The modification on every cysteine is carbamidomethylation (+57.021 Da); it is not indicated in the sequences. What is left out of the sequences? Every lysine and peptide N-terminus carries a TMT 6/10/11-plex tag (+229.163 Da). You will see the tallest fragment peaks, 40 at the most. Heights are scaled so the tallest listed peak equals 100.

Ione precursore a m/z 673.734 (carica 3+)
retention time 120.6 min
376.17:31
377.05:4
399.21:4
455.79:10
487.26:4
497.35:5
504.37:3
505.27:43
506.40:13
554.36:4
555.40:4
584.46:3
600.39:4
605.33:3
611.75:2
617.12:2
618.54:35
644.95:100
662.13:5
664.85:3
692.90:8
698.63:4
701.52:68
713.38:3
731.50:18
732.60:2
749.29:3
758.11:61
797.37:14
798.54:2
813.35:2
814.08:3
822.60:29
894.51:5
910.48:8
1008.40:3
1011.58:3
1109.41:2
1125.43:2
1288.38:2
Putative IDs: {"GSPLGGVITNYLLEK": 0.99}
Explained intensity: 90%
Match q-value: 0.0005
Source protein: Unconventional myosin-Ia (Myo1a, O88329)
Position in protein: 171-185
Protein's organism: Mus musculus
Order not shown by the fragments: G1-L4, G5-V7
Identified fragments: 376.17 [y1], 377.05 [y1 isotope], 399.21 [b7^2], 455.79 [b8^2], 487.26 [y2-H2O], 497.35 [b9-H2O^2], 505.27 [y2], 554.36 [b10-H2O^2], 555.40 [y7^2], 584.46 [b4], 600.39 [y3-H2O], 611.75 [y8^2], 618.54 [y3], 644.95 [b11^2], 701.52 [b12^2], 713.38 [y4-H2O], 731.50 [y4], 732.60 [y4 isotope], 758.11 [b13^2], 797.37 [b7], 798.54 [b7 isotope], 822.60 [b14^2], 894.51 [y5], 910.48 [b8], 1008.40 [y6], 1011.58 [b9], 1109.41 [y7], 1125.43 [b10]

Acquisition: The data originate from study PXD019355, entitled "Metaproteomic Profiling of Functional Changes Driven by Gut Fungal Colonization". Sample organism: Mus musculus. Recorded for this sample: material: jejunal tissue. Digest: trypsin. Fragmentation by CID; spectra measured on Orbitrap Fusion Lumos. Fragment masses are of low resolution, good to about 0.5 m/z.